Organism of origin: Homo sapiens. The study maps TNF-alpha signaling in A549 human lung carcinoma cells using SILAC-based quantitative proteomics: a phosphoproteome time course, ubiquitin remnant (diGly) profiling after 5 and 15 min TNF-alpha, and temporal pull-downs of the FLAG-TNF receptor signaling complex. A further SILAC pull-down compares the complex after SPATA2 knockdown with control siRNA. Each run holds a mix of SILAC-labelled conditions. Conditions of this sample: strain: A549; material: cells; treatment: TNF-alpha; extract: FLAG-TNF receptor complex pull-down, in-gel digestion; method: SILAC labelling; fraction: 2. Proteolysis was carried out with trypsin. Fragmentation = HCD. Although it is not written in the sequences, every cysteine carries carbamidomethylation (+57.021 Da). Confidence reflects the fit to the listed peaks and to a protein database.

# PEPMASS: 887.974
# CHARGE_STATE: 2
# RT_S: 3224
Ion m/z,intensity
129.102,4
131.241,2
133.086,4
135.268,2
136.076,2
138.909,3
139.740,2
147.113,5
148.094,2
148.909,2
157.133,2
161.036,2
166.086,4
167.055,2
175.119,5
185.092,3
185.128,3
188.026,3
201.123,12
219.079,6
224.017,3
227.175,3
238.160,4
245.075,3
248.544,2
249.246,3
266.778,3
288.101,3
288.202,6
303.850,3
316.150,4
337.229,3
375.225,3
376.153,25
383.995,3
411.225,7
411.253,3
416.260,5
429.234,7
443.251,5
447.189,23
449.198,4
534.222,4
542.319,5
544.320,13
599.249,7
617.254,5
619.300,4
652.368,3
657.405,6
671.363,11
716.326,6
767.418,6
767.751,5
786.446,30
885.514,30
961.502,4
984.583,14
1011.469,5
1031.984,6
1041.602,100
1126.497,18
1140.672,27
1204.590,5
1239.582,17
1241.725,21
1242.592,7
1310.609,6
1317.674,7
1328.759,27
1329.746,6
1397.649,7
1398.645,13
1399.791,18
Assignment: DLM(+15.99)ASTVGVVEIQQLR
Reliability: 0.99
Alternative assignments: -
Monoisotopic mass: 1773.9295 Da
Intensity explained: 60%
Backbone bonds with an ion: 13 of 15
Protein's organism: Homo sapiens
Order not fixed by the main ion series: D1-M3
Fragment annotation: y1+ (175.12) | a2+ (201.12) | internal M(+15.99)A (219.08) | y2+ (288.20) | b3+ (376.15) | y3+ (416.26) | b4+ (447.19) | b5+ (534.22) | y4+ (544.32) | b6-H2O+ (617.25) | y5+ (657.41) | b7-H2O+ (716.33) | y6+ (786.45) | y7+ (885.51) | y8+ (984.58) | y9+ (1041.60) | y10+ (1140.67) | y11+ (1241.73) | y12+ (1328.76) | y13+ (1399.79)